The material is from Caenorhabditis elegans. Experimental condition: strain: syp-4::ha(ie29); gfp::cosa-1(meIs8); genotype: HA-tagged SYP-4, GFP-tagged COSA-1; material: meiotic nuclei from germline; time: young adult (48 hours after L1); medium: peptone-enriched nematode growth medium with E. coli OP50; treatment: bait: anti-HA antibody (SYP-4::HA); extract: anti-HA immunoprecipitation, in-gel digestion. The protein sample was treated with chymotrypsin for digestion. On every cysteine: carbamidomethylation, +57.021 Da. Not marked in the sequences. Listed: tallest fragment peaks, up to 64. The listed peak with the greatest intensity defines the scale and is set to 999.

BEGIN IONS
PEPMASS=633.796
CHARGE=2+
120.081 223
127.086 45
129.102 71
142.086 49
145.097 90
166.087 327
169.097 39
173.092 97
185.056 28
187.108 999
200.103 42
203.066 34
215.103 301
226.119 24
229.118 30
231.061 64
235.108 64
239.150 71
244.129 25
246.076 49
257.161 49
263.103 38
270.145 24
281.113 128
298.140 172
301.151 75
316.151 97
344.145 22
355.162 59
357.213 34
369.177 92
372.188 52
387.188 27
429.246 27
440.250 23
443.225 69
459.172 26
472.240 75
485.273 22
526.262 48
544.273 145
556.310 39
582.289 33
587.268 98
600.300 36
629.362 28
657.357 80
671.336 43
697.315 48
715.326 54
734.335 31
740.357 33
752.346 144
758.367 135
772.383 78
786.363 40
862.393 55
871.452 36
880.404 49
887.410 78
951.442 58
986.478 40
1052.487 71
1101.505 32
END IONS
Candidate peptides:
#1 DVTAQKDIDDF [99%]
PTMs: none | Elemental formula: C54H83N13O22 | Theoretical neutral mass: 1265.5776 Da | Share of listed intensity explained: 74% | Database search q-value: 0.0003 | Source protein: Enolase (enol-1, Q27527) | Location: 83-93 | Taxon: Caenorhabditis elegans | Observed mass: 1265.577 Da | Stretches of unproven order: D1-V2, K6-D7
Explained peaks: {"a2": 187.108, "y1": 166.087, "b2": 215.103, "imm. F": 120.081, "b3-H2O": 298.140, "y6": 752.346, "b7": 758.367, "y2": 281.113, "internal-TA": 173.092, "b3": 316.151, "b4-H2O": 369.177, "internal-TA-CO": 145.097, "internal-TAQ": 301.151, "internal-KDID": 472.240, "y9": 1052.487, "internal-AQKD": 443.225, "internal-DD": 231.061, "y8": 951.442, "y7-H2O": 862.393, "internal-QKD": 372.188, "internal-QK": 257.161, "y7": 880.404, "internal-AQ": 200.103, "b9": 986.478, "y2-H2O": 263.103, "b8": 871.452, "internal-DD-CO": 203.066, "internal-KDI": 357.213, "b7-H2O": 740.357, "b10": 1101.505, "y6-H2O": 734.335, "internal-DI": 229.118, "b4": 387.188, "internal-TAQK": 429.246, "internal-DIDD": 459.172, "internal-KD": 244.129, "internal-DID": 344.145, "internal-QKDI": 485.273}